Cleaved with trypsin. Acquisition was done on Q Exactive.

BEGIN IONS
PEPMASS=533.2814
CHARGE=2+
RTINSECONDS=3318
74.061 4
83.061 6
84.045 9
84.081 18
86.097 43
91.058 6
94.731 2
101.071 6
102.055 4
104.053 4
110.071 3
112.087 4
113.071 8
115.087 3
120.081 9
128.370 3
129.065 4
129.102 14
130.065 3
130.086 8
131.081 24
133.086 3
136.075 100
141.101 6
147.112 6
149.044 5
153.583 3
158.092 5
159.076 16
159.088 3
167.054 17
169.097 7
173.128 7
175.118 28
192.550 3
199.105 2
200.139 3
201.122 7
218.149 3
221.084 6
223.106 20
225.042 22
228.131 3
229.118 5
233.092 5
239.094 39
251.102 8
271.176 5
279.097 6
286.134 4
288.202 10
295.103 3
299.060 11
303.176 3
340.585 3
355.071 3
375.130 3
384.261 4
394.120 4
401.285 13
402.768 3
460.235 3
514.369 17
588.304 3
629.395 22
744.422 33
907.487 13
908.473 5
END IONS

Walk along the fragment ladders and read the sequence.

Precursor neutral mass is 1064.548 Da (m/z 533.2814, charge state 2+).

The y series is read from the C-terminus and starts from water plus a proton (19.018):
y1 175.118: +156.100 = R
y2 288.202: +113.084 = L/I
y3 401.285: +113.083 = L/I
y4 514.369: +113.084 = L/I
y5 629.395: +115.026 = D
y6 744.422: +115.027 = D
y7 907.487: +163.065 = Y
From the last y ion up to MH+: 158.07 = a gap that could be A + S, or G + T

Sequence with mass gaps: <gap 158.07>YDDLLLR. I and L are not distinguished.

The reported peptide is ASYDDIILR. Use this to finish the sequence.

- AS: calculated 158.069, observed 158.07
Whole peptide: calculated 1064.550 Da, measured 1064.548.

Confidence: 99%
Labelled peaks: 86.097 (imm L/I); 112.087 (imm R-NH3); 131.081 (a_2); 136.075 (imm Y); 158.092 (y_1-NH3); 159.076 (b_2); 175.118 (y_1); 201.122 (internal DI-CO); 223.106 (internal SY-CO); 229.118 (internal DI); 233.092 (internal SY-H2O); 251.102 (internal SY); 271.176 (y_2-NH3); 279.097 (internal YD); 288.202 (y_2); 384.261 (y_3-NH3); 394.120 (internal YDD); 401.285 (y_3); 514.369 (y_4); 629.395 (y_5); 744.422 (y_6); 907.487 (y_7)